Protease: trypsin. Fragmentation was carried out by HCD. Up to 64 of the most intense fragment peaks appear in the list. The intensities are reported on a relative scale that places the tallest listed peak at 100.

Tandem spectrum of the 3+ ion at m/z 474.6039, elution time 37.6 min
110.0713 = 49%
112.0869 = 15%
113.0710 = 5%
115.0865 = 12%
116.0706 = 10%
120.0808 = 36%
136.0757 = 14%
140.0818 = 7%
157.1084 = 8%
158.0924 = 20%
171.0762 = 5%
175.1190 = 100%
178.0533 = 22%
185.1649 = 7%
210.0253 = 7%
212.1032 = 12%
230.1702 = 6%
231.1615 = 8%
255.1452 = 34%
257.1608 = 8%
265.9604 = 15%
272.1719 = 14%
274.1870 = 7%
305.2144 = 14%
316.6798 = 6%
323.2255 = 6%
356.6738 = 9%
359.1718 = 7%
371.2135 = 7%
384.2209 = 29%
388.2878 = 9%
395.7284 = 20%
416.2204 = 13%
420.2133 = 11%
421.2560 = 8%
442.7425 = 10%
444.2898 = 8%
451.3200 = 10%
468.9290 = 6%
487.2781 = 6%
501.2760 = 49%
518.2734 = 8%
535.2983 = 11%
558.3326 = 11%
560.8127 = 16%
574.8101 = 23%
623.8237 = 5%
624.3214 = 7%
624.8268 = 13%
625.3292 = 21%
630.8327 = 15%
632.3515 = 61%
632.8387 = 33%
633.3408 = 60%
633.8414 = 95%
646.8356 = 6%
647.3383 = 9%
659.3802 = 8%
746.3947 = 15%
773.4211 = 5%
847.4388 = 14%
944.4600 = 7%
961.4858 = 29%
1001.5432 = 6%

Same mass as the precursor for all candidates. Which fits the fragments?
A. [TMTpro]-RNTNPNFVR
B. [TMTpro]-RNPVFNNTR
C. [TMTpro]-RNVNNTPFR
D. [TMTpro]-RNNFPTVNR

A: [TMTpro]-RNTNPNFVR.

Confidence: 99%
Ions assigned: y1 (175.1190), y2 (274.1870), y3 (421.2560), y4 (535.2983), y5 (632.3515), y5++ (316.6798), y6 (746.3947), y7 (847.4388), y8 (961.4858), b1++ (231.1615), b4++ (395.7284), b6 (1001.5432), b6++ (501.2760), b7++ (574.8101), y1-H2O (157.1084), y1-NH3 (158.0924), y2-NH3 (257.1608), y4-NH3 (518.2734), y8-NH3 (944.4600), b2-NH3 (558.3326), b3-NH3 (659.3802), b4-NH3 (773.4211), precursor-NH3+++ (468.9290), int. NP (212.1032), int. PNF (359.1718), imm R-NH3 (112.0869), imm F (120.0808), tag ion (305.2144)